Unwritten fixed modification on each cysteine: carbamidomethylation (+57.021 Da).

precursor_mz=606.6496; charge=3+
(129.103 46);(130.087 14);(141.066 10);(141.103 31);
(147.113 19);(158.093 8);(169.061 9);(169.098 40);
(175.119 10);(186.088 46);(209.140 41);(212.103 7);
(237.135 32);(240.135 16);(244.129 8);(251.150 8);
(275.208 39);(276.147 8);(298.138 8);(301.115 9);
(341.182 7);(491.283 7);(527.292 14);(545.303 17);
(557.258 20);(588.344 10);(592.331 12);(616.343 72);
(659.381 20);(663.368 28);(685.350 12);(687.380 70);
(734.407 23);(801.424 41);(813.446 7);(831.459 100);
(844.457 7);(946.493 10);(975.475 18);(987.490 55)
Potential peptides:
- RLSTSAANADPAATTDKK	0.99
Elemental formula: C74H128N24O29
Theoretical neutral mass: 1816.9279 Da
Share of listed intensity explained: 82%
Backbone bonds with an ion: 12 of 17
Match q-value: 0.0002
Protein match: Uncharacterized protein (SMACR_01839, A0A8S9A0M4)
Species: Sordaria macrospora
Residues the ladder does not order: R1-S5, T15-D16
Annotation:
831.46	y8
616.34	b6
687.38	b7
987.49	b10
186.09	int(AN)
129.10	y1-H2O
801.42	b8
169.10	int(PA)
275.21	y2
141.10	int(PA-CO)
663.37	y6
734.41	y7
557.26	int(PAATTD)
659.38	a7
147.11	y1
545.30	b5
240.14	int(PAA)
527.29	b5-H2O
130.09	y1-NH3
592.33	y5
588.34	a6
946.49	y9
301.12	int(NAD)
244.13	int(DK)
158.09	int(AN-CO)
813.45	y8-H2O
341.18	int(PAAT)
491.28	y4

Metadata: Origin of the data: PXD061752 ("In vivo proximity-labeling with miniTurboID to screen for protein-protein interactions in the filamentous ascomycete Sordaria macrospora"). Origin (species): Sordaria macrospora. Cleaved with trypsin. The mass spectrometer was Q Exactive HF. Charge deconvolution was applied to those fragments whose charge was readable.